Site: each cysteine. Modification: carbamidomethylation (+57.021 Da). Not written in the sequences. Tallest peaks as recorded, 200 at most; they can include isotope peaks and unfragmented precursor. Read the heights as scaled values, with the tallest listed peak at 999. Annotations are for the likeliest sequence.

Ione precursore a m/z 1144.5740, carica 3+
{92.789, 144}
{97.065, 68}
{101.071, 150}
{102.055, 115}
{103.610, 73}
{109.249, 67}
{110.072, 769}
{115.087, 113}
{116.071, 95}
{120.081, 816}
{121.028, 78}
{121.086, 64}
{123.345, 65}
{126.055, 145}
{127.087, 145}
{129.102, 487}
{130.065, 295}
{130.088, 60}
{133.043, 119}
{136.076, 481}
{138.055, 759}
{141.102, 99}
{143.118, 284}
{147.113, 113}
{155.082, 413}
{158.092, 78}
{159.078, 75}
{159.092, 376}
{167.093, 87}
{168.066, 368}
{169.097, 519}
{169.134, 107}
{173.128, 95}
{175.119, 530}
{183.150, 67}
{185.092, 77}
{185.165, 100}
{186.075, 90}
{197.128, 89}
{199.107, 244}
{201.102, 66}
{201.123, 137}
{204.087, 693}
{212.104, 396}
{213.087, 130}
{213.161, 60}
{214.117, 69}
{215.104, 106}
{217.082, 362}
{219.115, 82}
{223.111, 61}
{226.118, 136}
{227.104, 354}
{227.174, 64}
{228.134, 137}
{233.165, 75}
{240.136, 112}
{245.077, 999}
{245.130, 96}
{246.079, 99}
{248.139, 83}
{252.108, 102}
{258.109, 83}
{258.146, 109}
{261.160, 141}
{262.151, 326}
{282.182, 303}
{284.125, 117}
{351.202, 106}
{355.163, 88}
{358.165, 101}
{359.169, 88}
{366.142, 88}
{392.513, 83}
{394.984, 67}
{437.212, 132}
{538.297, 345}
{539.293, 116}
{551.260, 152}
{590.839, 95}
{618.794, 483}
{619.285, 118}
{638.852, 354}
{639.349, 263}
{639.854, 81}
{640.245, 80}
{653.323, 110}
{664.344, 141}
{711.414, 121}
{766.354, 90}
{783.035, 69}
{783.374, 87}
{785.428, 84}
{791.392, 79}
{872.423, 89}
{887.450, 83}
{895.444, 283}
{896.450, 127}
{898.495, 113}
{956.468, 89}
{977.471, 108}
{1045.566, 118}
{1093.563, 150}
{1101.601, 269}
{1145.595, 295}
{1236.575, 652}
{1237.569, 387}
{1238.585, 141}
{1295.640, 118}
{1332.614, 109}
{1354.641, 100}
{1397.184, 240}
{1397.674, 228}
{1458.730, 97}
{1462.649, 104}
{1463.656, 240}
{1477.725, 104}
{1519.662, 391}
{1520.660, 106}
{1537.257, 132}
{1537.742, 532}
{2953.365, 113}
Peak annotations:
ion	m/z
imm(Q)	101.07
imm(E)	102.06
imm(F)	120.08
imm(F) isotope	121.09
imm(Y)	136.08
y1-NH3	158.09
y1	175.12
a2	217.08
internal-GLS-H2O	240.14
b2	245.08
b2 isotope	246.08
internal-GLS	258.15
y2	262.15
internal-IPA	282.18
internal-GPE	284.13
b3	358.17
y4	538.30
y10(2+)	618.79
y5	653.32
y7	895.44
y7 isotope	896.45
y10	1236.58
y10 isotope	1237.57
y12	1462.65
y12 isotope	1463.66
y13	1519.66
y13 isotope	1520.66
y28(2+)	1537.26
Candidate sequences:
* DEIPALSVSRPQTGLSFLGPEPEDLEDLYSR selected as M+1, probability 90%
Chemical formula: C151H236N38O53
Theoretical neutral mass: 3429.6940 Da
Explained intensity: 34%
From protein: 26S proteasome regulatory subunit 6B (PSMC4, P43686)
Taxon: Homo sapiens
Measured neutral mass: 3430.700 Da (M+1 peak)
Order taken from the database: D1-E2, P4-L18, P20-E21, P22-D24, L25-E26, L28-Y29

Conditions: The sample was taken from Homo sapiens. Recorded for this sample: material: exosomes. Fragmented by HCD.